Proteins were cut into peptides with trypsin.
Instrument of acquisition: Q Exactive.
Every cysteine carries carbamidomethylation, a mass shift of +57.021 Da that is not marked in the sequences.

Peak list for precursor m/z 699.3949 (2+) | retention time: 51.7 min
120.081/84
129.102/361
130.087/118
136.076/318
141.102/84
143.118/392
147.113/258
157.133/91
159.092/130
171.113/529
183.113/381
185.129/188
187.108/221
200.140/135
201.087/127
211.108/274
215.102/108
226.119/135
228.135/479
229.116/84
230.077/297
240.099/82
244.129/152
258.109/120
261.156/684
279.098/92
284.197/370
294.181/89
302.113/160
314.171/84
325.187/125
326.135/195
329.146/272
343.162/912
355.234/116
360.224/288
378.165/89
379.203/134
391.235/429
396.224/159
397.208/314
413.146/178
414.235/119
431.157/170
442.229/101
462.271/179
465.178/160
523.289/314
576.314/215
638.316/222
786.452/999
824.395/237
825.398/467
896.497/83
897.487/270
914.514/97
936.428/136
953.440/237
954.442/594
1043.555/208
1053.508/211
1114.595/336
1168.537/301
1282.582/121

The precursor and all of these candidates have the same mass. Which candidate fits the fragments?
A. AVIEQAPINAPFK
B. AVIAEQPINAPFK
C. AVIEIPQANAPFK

Choice B (AVIAEQPINAPFK). Matched fragment ions of the b and y series: 9 for A, 12 for B and 8 for C.

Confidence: 0.99
Labelled peaks:
imm(F)	120.081
y1-H2O+	129.102
y1-NH3+	130.087
a2+	143.118
y1+	147.113
b2+	171.113
b3+	284.197
y2+	294.181
IAE internal	314.171
PIN internal	325.187
AEQ internal	329.146
b4+	355.234
y3+	391.235
PINA internal	396.224
IAEQ internal	442.229
y4+	462.271
y5+	576.314
y7+	786.452
y8-NH3+	897.487
y8+	914.514
y9+	1043.555
y10+	1114.595